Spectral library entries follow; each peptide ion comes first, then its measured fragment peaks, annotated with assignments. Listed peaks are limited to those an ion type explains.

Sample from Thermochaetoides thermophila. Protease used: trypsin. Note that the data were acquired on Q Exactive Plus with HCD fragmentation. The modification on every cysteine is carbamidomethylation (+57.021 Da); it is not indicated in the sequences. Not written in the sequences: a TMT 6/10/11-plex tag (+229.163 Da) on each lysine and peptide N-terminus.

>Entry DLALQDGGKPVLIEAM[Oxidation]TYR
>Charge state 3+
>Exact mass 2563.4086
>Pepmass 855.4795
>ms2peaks
(834.143,100) precursor-CH4SO(3+)
(678.896,20) b9(2+)
(885.486,18) b6
(808.471,16) y13-CH4SO(2+)
(230.169,11) tag ion
(840.469,11) y13(2+)
(1144.634,9) y10-CH4SO
(529.315,9) b3
(642.399,9) b4
(833.506,6) b12(2+)
(345.196,6) b1
(954.562,6) b14(2+)
(776.958,5) b11(2+)
(175.118,5) y1
(1208.632,5) y10
(458.280,4) b2
(890.042,4) b13(2+)
(770.460,3) b5
(593.301,3) y5-CH4SO
(338.180,3) y2
(849.471,2) precursor-H2O(3+)
END
Confidence in the match: 0.90

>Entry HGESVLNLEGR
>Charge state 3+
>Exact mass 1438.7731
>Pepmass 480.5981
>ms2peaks
(588.309,100) y5
(640.324,87) b4
(701.393,75) y6
(739.392,51) b5
(320.665,43) b4(2+)
(622.313,42) b4-H2O
(311.660,40) b4-H2O(2+)
(553.293,37) b3
(474.266,34) y4
(232.140,30) y2
(277.149,25) b3(2+)
(711.397,25) a5
(361.180,23) y3
(571.281,22) y5-NH3
(230.170,20) tag ion
(367.228,16) b1
(175.118,16) y1
(228.133,14) int(LN)
(684.366,12) y6-NH3
(721.381,11) b5-H2O
(424.249,10) b2
(612.329,10) a4
(110.071,8) imm H
(184.118,8) b1(2+)
(200.139,7) int(LN-CO)
(158.092,7) y1-NH3
(852.478,7) b6
(525.297,6) a3
(800.461,6) y7
(215.113,6) y2-NH3
(887.492,5) y8
(370.199,5) b5(2+)
(212.628,4) b2(2+)
(966.518,4) b7
(344.155,4) y3-NH3
(343.172,4) y3-H2O
(339.233,3) a1
(357.175,3) int(NLE)
END
Confidence in the match: 0.99

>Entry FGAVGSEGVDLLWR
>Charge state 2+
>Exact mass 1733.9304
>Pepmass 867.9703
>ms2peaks
(230.170,100) tag ion
(587.365,78) y4
(120.080,73) imm F
(1148.577,59) b10
(934.474,41) b8
(175.119,36) y1
(505.294,33) b3
(1358.706,33) y13
(159.091,32) imm W
(1131.573,29) y10
(858.485,24) y7
(604.365,23) b4
(377.238,19) b1
(859.472,19) precursor-H2O(2+)+i
(877.460,19) b7
(1261.660,17) b11
(1374.742,16) b12
(344.171,15) y2-NH3
(349.243,15) a1
(1230.643,14) y11
(858.965,14) precursor-H2O(2+)
(434.260,13) b2
(477.301,10) a3
END
Confidence in the match: 0.99

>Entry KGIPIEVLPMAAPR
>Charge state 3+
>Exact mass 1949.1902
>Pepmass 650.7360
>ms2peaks
(642.338,100) y6
(548.859,100) b6(2+)
(379.269,77) b3(2+)
(1193.668,67) y11
(598.393,64) b7(2+)
(654.934,37) b8(2+)
(983.532,33) y9
(757.532,33) b3
(755.422,29) y7
(230.170,23) tag ion
(854.492,22) y8
(484.337,22) b5(2+)
(729.537,20) a3
(322.727,19) b2(2+)
(255.144,17) y2-NH3
(644.449,12) b2
(321.672,12) y6(2+)
(183.149,9) int(IP-CO)
(340.186,9) int(PIE)
(414.245,9) y4
(545.285,8) y5
(175.118,8) y1
(439.254,8) int(PIEV)
(211.143,7) int(IP)
(300.137,6) int(PMA)
(272.170,6) y2
(1308.861,5) b8
(587.426,5) b1
(371.174,5) int(PMAA)
(427.797,5) b4(2+)
END
Confidence in the match: 0.99